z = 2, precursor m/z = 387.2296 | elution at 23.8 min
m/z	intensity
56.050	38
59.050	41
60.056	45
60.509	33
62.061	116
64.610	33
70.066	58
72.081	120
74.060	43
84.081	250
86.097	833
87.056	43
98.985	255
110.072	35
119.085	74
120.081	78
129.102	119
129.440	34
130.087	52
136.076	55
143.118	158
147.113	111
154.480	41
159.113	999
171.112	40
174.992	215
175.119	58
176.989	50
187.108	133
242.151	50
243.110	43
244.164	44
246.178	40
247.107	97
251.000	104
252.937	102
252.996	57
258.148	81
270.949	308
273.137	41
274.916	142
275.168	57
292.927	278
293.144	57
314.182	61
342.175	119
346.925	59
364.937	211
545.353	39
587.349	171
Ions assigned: V immonium 72.081 | K-NH3 immonium 84.081 | N immonium 87.056 | y1-H2O 129.102 | y1-NH3 130.087 | y1 147.113 | a2 159.113 | b2 187.108 | AGN internal 243.110 | y2 246.178 | VAGN internal 342.175 | y6 587.349
Best candidate: SVAGNVVK
Reliability: 98%
Lower-ranked matches: none
Mods: none
Calculated monoisotopic mass: 772.4443 Da
Bonds covered: 3 of 7
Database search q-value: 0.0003
Protein match: RNA helicase (BATR1942_21115, A0ABM5M4F1)
Residues: 510-517
Neutral mass: 772.445 Da

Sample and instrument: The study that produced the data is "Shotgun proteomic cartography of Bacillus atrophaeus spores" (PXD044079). organism=Bacillus atrophaeus ATCC 9372. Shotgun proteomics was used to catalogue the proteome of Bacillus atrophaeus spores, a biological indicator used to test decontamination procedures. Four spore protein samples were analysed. The peptides come from proteins digested with trypsin. Instrument for these spectra: Q Exactive HF.